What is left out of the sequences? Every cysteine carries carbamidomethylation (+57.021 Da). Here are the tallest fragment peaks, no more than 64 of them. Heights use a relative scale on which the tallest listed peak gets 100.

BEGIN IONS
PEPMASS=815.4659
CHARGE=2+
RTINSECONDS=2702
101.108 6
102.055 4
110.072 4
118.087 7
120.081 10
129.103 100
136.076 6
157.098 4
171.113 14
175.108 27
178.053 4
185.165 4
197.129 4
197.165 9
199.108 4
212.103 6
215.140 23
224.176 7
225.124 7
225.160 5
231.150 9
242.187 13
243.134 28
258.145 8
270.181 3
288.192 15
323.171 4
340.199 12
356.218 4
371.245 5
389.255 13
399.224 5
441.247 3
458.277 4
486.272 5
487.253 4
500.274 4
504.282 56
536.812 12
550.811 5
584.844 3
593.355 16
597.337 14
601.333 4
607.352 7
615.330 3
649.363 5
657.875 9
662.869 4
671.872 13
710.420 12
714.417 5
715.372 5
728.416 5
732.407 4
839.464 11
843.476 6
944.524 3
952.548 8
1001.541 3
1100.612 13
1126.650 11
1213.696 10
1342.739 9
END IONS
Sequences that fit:
- KLFDPNKTGVIELGV: 99%
Elemental formula: C75H124N18O22
Share of listed intensity explained: 63%
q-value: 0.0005
Protein: EF-hand domain-containing protein (A0A1I8GCD0)
Protein positions: 43-57
Measured neutral mass: 1628.917 Da
Residues whose order the peaks leave open: K1-L2
Marked peaks:
118.09	y_1
175.11	y_2
288.19	y_3
458.28	y_9++
1126.65	y_11
242.19	b_2
389.26	b_3
504.28	b_4
601.33	b_5
715.37	b_6
843.48	b_7
944.52	b_8
1001.54	b_9
1100.61	b_10
550.81	b_10++
1213.70	b_11
607.35	b_11++
1342.74	b_12
671.87	b_12++
728.42	b_13++
157.10	y_2-H2O
270.18	y_3-H2O
399.22	y_4-H2O
224.18	b_2-H2O
225.16	b_2-NH3
371.25	b_3-H2O
486.27	b_4-H2O
487.25	b_4-NH3
662.87	b_12-H2O++
101.11	a_1
171.11	internal LG
212.10	internal PN
215.14	internal IE-CO
225.12	internal IE-H2O
243.13	internal IE
258.15	internal TGV
340.20	internal PNK
356.22	internal IEL
441.25	internal PNKT
597.34	internal PNKTGV
102.06	immonium E
120.08	immonium F

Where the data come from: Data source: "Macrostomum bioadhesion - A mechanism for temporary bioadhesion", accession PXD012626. Sample source (organism): Macrostomum lignano. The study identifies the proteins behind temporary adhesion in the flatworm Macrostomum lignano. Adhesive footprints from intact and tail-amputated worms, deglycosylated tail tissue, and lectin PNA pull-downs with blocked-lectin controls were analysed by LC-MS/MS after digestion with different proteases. Sample details: strain: DV1; material: tail tissue; extract: deglycosylated. Cleaved with Lys-N. Measured on Q Exactive (HCD).